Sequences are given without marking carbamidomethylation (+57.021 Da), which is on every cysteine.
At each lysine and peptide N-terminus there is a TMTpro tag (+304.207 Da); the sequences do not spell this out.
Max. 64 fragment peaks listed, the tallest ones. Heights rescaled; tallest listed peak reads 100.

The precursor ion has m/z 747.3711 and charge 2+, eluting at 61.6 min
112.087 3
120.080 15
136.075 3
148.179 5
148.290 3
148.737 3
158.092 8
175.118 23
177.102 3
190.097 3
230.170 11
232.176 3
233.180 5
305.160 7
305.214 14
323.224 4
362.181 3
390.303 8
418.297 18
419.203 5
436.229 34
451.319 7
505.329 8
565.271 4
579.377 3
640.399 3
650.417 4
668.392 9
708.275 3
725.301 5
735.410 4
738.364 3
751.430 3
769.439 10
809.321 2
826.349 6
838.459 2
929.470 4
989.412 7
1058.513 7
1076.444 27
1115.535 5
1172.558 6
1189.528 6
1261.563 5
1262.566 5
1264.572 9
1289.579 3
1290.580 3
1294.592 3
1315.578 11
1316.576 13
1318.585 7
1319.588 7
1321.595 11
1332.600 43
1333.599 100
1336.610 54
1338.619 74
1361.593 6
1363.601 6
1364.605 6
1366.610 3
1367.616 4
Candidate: LSYTCEGGFR
Certainty: 99%
Modifications: only the fixed ones
Molecular formula: C59[13C]7H101N15[15N]2O20S
Monoisotopic mass: 1492.7305 Da
Mass error: -1.9 ppm
Matched intensity: 37%
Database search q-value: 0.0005
Organism: Homo sapiens
Residues the ladder does not order: none
Fragment annotation:
- 436.229: y4
- 1076.444: y9
- 175.118: y1
- 418.297: b1
- 120.080: imm. F
- 305.214: cleaved tag
- 769.439: b4
- 668.392: b3
- 390.303: a1
- 158.092: y1-NH3
- 505.329: b2
- 989.412: y8
- 1058.513: b6
- 305.160: y2-NH3
- 1172.558: b8
- 826.349: y7
- 1115.535: b7
- 725.301: y6
- 419.203: y4-NH3
- 929.470: b5
- 565.271: y5
- 362.181: y3-NH3
- 738.364: p-H2O²⁺
- 112.087: imm. R-NH3
- 136.075: imm. Y
- 640.399: a3
- 751.430: b4-H2O
- 708.275: y6-NH3
- 809.321: y7-NH3

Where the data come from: This one is from Homo sapiens. The digest was prepared with trypsin. The mass spectrometer used was Orbitrap Exploris 480, with HCD as the fragmentation method.